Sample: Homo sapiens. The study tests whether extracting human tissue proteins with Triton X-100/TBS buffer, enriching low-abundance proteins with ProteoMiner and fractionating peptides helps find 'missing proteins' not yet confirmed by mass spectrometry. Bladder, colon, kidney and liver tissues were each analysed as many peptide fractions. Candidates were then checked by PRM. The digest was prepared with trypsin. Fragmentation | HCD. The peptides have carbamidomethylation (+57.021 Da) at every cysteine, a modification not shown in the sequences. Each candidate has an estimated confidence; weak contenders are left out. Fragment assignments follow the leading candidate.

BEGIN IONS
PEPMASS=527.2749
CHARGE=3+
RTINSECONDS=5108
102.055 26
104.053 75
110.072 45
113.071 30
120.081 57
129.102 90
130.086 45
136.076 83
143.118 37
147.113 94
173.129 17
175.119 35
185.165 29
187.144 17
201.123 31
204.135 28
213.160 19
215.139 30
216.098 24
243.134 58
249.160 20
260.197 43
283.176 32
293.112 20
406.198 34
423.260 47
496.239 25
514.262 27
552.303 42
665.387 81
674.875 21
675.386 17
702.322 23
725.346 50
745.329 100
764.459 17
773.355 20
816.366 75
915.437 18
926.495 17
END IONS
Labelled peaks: 147.113 = y1; 260.197 = y2; 423.260 = y3; 552.303 = y4; 665.387 = y5; 764.459 = y6; 674.875 = y11(2+); 745.329 = b6; 816.366 = b7; 915.437 = b8; 129.102 = y1-H2O; 130.086 = y1-NH3; 185.165 = internal VL-CO; 213.160 = internal VL; 215.139 = internal LE-CO; 243.134 = internal LE; 293.112 = internal EY; 406.198 = internal LEY; 514.262 = internal LRED; 102.055 = imm. E; 104.053 = imm. M; 136.076 = imm. Y
Hits:
* [+43.0058]-GMLREDAVLEYLK - 99%
Modifications: carbamylation on the N-terminus | Explained intensity: 67% | Backbone bonds with an ion: 8 of 12 | Protein's organism: Homo sapiens | Precursor neutral mass: 1578.803 Da | Stretches of unproven order: G1-M2, L3-D6